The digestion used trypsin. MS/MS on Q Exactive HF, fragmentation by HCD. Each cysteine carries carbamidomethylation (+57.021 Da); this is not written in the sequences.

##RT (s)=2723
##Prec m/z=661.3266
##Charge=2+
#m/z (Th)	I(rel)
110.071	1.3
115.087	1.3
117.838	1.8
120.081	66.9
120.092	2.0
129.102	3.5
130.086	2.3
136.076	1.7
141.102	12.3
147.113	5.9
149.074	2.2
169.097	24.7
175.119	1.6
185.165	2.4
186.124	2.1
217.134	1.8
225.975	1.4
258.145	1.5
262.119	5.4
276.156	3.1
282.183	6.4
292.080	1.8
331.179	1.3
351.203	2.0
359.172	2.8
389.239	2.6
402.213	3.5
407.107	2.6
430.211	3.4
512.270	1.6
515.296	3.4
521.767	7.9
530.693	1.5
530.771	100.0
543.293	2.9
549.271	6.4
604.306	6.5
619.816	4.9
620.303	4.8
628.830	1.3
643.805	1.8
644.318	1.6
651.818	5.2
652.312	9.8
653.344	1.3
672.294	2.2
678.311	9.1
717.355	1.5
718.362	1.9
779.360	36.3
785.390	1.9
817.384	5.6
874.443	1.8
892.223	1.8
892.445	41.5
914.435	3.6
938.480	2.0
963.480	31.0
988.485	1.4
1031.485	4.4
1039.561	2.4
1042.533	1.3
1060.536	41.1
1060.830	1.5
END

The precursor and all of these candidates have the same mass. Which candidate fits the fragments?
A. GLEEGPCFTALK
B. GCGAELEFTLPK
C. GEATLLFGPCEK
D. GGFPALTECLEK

Choice D, GGFPALTECLEK.

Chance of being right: 99%
Explained peaks: 147.113 y1+, 276.156 y2+, 389.239 y3+, 549.271 y4+, 678.311 y5+, 779.360 y6+, 892.445 y7+, 963.480 y8+, 1060.536 y9+, 530.771 y9++, 604.306 y10++, 262.119 b3+, 359.172 b4+, 430.211 b5+, 543.293 b6+, 129.102 y1-H2O+, 130.086 y1-NH3+, 258.145 y2-H2O+, 874.443 y7-H2O+, 1042.533 y9-H2O+, 521.767 y9-H2O++, 331.179 a4+, 402.213 a5+, 515.296 a6+, 141.102 PA-CO internal, 169.097 PA internal, 282.183 PAL internal, 512.270 PALTE internal, 120.081 immonium F